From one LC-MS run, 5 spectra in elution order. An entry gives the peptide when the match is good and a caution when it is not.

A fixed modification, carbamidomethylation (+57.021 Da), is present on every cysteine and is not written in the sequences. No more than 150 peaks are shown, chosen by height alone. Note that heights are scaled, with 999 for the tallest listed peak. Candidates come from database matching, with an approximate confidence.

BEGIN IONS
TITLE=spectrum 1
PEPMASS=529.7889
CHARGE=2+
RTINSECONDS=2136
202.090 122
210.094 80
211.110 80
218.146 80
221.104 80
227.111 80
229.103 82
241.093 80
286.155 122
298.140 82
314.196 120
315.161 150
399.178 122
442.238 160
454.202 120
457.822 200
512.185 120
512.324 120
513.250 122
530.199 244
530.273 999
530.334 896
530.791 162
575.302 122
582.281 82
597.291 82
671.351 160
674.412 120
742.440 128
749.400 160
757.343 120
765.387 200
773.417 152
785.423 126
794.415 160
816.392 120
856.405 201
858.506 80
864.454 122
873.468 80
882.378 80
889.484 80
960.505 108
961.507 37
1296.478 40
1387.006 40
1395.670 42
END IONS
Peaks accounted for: no assignments
Candidates: unassigned

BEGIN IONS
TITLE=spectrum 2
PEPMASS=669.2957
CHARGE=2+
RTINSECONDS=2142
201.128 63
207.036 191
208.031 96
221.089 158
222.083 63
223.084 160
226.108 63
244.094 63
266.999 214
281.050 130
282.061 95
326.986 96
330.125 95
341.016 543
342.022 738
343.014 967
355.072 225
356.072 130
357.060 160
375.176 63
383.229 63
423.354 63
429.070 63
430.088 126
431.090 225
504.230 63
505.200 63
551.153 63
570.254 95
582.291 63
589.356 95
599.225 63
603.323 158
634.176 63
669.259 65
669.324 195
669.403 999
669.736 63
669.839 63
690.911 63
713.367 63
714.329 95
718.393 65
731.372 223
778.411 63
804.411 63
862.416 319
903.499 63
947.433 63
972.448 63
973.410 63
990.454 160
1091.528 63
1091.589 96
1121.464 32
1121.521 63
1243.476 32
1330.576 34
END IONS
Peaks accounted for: 731.372 y6, 862.416 y7, 990.454 y8, 1121.521 y9, 713.367 y6-H2O, 714.329 y6-NH3, 972.448 y8-H2O
Candidates:
1) ESMQMQVEAER (highly likely)
Chemical formula: C52H88N16O21S2 | Calculated monoisotopic mass: 1336.5751 Da | Mass error: +1.3 ppm | Cleavages seen: 4 of 10 | Residues the ladder does not order: E1-S2, Q6-R11

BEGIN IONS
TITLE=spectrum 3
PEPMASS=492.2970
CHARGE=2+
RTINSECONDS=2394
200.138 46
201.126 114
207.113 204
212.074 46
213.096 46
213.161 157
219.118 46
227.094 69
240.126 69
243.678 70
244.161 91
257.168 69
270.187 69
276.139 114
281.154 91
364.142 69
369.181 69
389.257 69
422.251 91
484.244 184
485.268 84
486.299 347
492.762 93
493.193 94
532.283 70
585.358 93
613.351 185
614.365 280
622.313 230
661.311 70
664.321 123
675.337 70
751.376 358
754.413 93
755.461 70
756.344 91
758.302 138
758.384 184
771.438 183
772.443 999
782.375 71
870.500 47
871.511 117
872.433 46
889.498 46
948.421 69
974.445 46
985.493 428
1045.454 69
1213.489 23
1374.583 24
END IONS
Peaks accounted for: no assignments
Candidates: no peptide assigned

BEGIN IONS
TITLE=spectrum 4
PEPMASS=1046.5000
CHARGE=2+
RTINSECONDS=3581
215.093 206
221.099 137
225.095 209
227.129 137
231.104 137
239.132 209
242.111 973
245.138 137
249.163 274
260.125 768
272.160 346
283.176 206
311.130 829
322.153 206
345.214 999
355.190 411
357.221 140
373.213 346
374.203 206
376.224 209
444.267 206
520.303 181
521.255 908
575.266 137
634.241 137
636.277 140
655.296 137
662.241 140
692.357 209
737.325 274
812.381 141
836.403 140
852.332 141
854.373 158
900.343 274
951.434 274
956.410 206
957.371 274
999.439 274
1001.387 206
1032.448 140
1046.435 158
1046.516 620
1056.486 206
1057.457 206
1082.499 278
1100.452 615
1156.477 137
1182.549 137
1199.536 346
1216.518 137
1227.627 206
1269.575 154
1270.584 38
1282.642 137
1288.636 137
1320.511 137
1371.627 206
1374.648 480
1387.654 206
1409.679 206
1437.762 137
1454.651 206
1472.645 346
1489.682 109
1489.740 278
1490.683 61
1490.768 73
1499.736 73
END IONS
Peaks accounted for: no assignments
Candidates: no reliable match

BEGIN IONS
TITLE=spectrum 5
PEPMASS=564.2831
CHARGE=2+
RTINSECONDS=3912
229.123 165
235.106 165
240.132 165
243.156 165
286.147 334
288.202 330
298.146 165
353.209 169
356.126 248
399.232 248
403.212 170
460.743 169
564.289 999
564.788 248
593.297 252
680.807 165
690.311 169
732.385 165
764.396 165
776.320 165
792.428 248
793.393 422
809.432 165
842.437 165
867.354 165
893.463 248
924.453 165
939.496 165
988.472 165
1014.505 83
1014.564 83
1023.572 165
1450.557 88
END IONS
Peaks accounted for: no assignments
Candidates: no confident match

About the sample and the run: Organism: Oncorhynchus mykiss. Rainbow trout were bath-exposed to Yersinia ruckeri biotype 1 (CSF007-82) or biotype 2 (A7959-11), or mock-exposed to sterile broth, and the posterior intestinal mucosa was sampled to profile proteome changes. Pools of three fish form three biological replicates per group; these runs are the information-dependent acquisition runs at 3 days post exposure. Recorded for this sample: material: posterior intestinal mucosa; treatment: Yersinia ruckeri biotype 2 (A7959-11) bath exposure; time: 3 days post exposure; extract: FASP tryptic digest. Proteolysis: trypsin. MS used: TripleTOF 5600.